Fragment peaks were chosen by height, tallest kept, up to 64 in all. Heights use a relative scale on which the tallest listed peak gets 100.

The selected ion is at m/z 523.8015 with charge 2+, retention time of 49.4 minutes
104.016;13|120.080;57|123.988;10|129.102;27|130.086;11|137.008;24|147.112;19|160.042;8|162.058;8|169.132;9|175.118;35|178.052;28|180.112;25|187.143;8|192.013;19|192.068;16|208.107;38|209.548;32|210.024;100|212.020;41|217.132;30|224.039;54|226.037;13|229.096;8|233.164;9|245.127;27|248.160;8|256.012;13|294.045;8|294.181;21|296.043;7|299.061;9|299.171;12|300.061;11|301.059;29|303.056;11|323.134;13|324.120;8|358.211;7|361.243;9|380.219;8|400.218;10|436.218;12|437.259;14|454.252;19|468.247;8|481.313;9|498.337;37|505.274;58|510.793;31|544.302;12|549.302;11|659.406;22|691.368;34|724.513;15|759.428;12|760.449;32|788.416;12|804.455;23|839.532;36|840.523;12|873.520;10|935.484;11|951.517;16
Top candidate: [Acetyl]-MITGIQITK
Chance of being right: 0.90
Mods: acetylation on the N-terminus
Chemical formula: C46H83N11O14S
Monoisotopic mass: 1045.5842 Da
Matched intensity: 10%
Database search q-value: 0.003
Observed mass: 1045.588 Da
Residues whose order the peaks leave open: M1-I2, G4-Q6
Peak labels: 129.102 = y1-H2O | 130.086 = y1-NH3 | 147.112 = y1 | 248.160 = y2 | 361.243 = y3 | 659.406 = y6 | 760.449 = y7

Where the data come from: Cleaved with trypsin. MS used: Q Exactive HF.